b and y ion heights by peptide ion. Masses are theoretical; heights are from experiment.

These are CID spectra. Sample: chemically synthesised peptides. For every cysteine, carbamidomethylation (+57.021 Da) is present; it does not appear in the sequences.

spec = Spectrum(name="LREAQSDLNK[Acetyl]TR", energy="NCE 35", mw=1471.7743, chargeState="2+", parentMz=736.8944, msms=[(673.399, 100, "y(5)"), (800.390, 89, "b(7)"), (1203.596, 15, "y(10)"), (875.458, 14, "y(7)"), (1074.554, 11, "y(9)"), (560.315, 7, "y(4)"), (599.315, 7, "b(10)^2"), (788.426, 7, "y(6)"), (1003.517, 7, "y(8)"), (1027.517, 7, "b(9)"), (598.331, 6, "b(5)"), (1298.670, 6, "b(11)"), (270.192, 5, "b(2)"), (680.352, 5, "y(11)^2"), (913.474, 5, "b(8)"), (399.235, 4, "b(3)"), (400.698, 4, "b(7)^2"), (446.272, 4, "y(3)"), (1197.622, 4, "b(10)"), (470.272, 3, "b(4)"), (685.363, 3, "b(6)"), (276.167, 2, "y(2)"), (457.241, 1, "b(8)^2"), (649.839, 1, "b(11)^2")])

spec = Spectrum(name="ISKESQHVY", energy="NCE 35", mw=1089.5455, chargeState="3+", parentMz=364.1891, msms=[(489.238, 100, "y(8)^2"), (445.722, 11, "y(7)^2"), (455.243, 6, "b(8)^2"), (405.709, 5, "b(7)^2"), (182.081, 4, "y(1)"), (165.113, 2, "b(3)^2"), (201.123, 2, "b(2)"), (281.150, 2, "y(2)")])

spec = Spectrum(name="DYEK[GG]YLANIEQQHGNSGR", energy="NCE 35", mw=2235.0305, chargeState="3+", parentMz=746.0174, msms=[(793.887, 100, "y(14)^2"), (712.355, 47, "y(13)^2"), (655.813, 35, "y(12)^2"), (914.956, 31, "y(15)^2"), (620.295, 22, "y(11)^2"), (627.296, 10, "y(6)"), (979.477, 10, "y(16)^2"), (490.237, 9, "y(5)"), (650.278, 9, "b(4)"), (997.463, 9, "b(7)"), (563.273, 8, "y(10)^2"), (813.341, 6, "b(5)"), (926.425, 6, "b(6)"), (433.215, 4, "y(4)"), (506.731, 4, "y(9)^2"), (883.413, 4, "y(8)"), (1012.456, 4, "y(9)"), (279.098, 3, "b(2)"), (408.140, 3, "b(3)"), (755.354, 3, "y(7)"), (314.152, 2, "y(6)^2"), (442.210, 2, "y(8)^2"), (1111.505, 2, "b(8)"), (1224.589, 1, "b(9)"), (1353.632, 1, "b(10)")])

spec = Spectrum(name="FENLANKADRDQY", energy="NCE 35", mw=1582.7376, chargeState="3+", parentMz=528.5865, msms=[(654.321, 100, "y(11)^2"), (701.839, 40, "b(12)^2"), (277.118, 21, "b(2)"), (597.299, 19, "y(10)^2"), (540.757, 17, "y(9)^2"), (718.842, 16, "y(12)^2"), (637.810, 9, "b(11)^2"), (391.161, 8, "b(3)"), (504.245, 7, "b(4)"), (505.239, 7, "y(8)^2"), (580.296, 7, "b(10)^2"), (696.295, 7, "y(5)"), (767.332, 6, "y(6)"), (182.081, 5, "y(1)"), (425.167, 5, "y(3)"), (581.268, 5, "y(4)"), (689.325, 4, "b(6)"), (310.140, 3, "y(2)"), (444.732, 3, "b(8)^2"), (348.651, 2, "y(5)^2"), (409.214, 2, "b(7)^2"), (448.217, 2, "y(7)^2"), (502.246, 2, "b(9)^2"), (575.282, 2, "b(5)"), (384.170, 1, "y(6)^2")])

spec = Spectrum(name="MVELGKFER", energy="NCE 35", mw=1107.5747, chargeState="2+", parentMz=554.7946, msms=[(636.346, 100, "y(5)"), (878.473, 80, "y(7)"), (439.740, 72, "y(7)^2"), (749.430, 68, "y(6)"), (489.274, 46, "y(8)^2"), (360.159, 44, "b(3)"), (451.230, 30, "y(3)"), (231.116, 25, "b(2)"), (934.470, 23, "b(8)"), (579.325, 18, "y(4)"), (530.264, 15, "b(5)"), (473.243, 14, "b(4)"), (175.119, 13, "y(1)"), (375.219, 13, "y(6)^2"), (658.359, 9, "b(6)"), (977.541, 8, "y(8)"), (304.162, 6, "y(2)"), (805.428, 4, "b(7)"), (318.677, 3, "y(5)^2"), (329.683, 3, "b(6)^2"), (403.217, 3, "b(7)^2"), (467.739, 3, "b(8)^2")])

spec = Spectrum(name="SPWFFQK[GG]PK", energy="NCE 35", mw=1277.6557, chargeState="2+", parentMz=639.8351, msms=[(547.793, 100, "y(7)^2"), (761.430, 91, "y(5)"), (908.499, 63, "y(6)"), (596.319, 37, "y(8)^2"), (614.362, 33, "y(4)"), (486.303, 30, "y(3)"), (371.171, 26, "b(3)"), (518.240, 25, "b(4)"), (1035.505, 24, "b(7)"), (1094.578, 22, "y(7)"), (244.166, 15, "y(2)"), (793.367, 13, "b(6)"), (665.308, 11, "b(5)"), (185.092, 1, "b(2)")])

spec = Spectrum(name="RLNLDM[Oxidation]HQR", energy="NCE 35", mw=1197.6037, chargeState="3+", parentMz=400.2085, msms=[(294.140, 100, "y(4)^2"), (612.346, 73, "b(5)"), (303.178, 24, "y(2)"), (440.236, 22, "y(3)"), (384.235, 16, "b(3)"), (220.622, 11, "y(3)^2"), (497.319, 11, "b(4)"), (380.195, 8, "b(6)^2"), (448.724, 8, "b(7)^2"), (512.753, 8, "b(8)^2"), (175.119, 5, "y(1)"), (351.653, 5, "y(5)^2"), (521.759, 3, "y(8)^2"), (587.272, 3, "y(4)"), (759.382, 3, "b(6)")])

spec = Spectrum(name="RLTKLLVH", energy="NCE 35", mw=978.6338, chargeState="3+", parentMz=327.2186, msms=[(306.713, 100, "b(5)^2"), (156.077, 26, "y(1)"), (241.160, 19, "y(4)^2"), (368.229, 19, "y(3)"), (499.335, 18, "b(4)"), (481.313, 14, "y(4)"), (270.192, 13, "b(2)"), (371.240, 11, "b(3)"), (412.789, 11, "b(7)^2"), (184.618, 9, "y(3)^2"), (255.145, 8, "y(2)"), (305.208, 6, "y(5)^2"), (363.255, 5, "b(6)^2"), (355.732, 4, "y(6)^2"), (250.171, 3, "b(4)^2"), (186.124, 1, "b(3)^2")])

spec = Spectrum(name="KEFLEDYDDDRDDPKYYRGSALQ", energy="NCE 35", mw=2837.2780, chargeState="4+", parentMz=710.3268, msms=[(828.837, 100, "b(13)^2"), (591.817, 89, "y(10)^2"), (898.077, 20, "b(22)^3"), (904.068, 4, "y(22)^3"), (957.479, 4, "y(8)"), (692.980, 2, "y(17)^3"), (762.367, 2, "b(6)"), (861.054, 2, "y(21)^3"), (1155.484, 2, "b(9)"), (561.941, 1, "y(14)^3"), (860.382, 1, "b(21)^3"), (899.921, 1, "y(15)^2")])

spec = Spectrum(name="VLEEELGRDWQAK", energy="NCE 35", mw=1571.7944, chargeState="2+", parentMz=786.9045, msms=[(1041.521, 100, "b(9)"), (532.288, 57, "y(4)"), (1355.659, 44, "b(11)"), (680.828, 32, "y(11)^2"), (1426.696, 32, "b(12)"), (860.437, 28, "y(7)"), (616.307, 26, "y(10)^2"), (973.521, 26, "y(8)"), (1227.600, 25, "b(10)"), (737.370, 19, "y(12)^2"), (926.494, 16, "b(8)"), (1102.564, 14, "y(9)"), (600.288, 13, "b(5)"), (647.315, 12, "y(5)"), (713.372, 12, "b(6)"), (1231.607, 9, "y(10)"), (1360.649, 8, "y(11)"), (551.786, 7, "y(9)^2"), (678.333, 7, "b(11)^2"), (770.393, 6, "b(7)"), (803.416, 6, "y(6)"), (487.264, 5, "y(8)^2"), (614.304, 5, "b(10)^2"), (346.208, 3, "y(3)"), (342.202, 2, "b(3)"), (471.245, 2, "b(4)"), (521.264, 1, "b(9)^2")])